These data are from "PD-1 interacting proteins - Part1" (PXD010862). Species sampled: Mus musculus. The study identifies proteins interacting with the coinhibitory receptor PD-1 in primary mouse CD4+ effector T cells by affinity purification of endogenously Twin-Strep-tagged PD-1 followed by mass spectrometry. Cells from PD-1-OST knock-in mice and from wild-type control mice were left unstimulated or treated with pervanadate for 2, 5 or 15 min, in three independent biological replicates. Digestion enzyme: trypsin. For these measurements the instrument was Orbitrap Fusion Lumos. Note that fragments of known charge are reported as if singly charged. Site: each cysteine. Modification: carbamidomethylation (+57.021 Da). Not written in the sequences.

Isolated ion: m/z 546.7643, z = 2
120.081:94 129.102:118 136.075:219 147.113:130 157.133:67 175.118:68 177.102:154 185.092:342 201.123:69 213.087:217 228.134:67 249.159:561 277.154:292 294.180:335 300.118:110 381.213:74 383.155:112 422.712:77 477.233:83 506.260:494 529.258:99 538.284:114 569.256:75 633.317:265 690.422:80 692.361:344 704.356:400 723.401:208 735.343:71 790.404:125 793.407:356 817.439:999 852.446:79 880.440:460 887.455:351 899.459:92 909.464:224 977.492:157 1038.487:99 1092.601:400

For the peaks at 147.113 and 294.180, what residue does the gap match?
A gap of 147.067 fits phenylalanine (F), residue mass 147.068.

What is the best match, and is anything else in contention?
* DPSTSVPDFK: 99%

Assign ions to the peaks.
120.081 F immonium, 129.102 y1-H2O+, 147.113 y1+, 185.092 a2+, 213.087 b2+, 277.154 y2-NH3+, 294.180 y2+, 300.118 b3+, 383.155 b4-H2O+, 506.260 y4+, 569.256 b6-H2O+, 692.361 y6+, 793.407 y7+, 880.440 y8+, 977.492 y9+

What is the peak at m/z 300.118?
The ion b3+ accounts for m/z 300.118: the first 3 residues (DPS), charge 1+.

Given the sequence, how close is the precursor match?
The m/z should be 546.7640 in theory, so the error is +0.5 ppm.

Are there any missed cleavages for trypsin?
It has none.

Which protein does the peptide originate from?
Serine/threonine-protein phosphatase 6 regulatory subunit 1 (Ppp6r1, Q7TSI3), residues 804 to 813.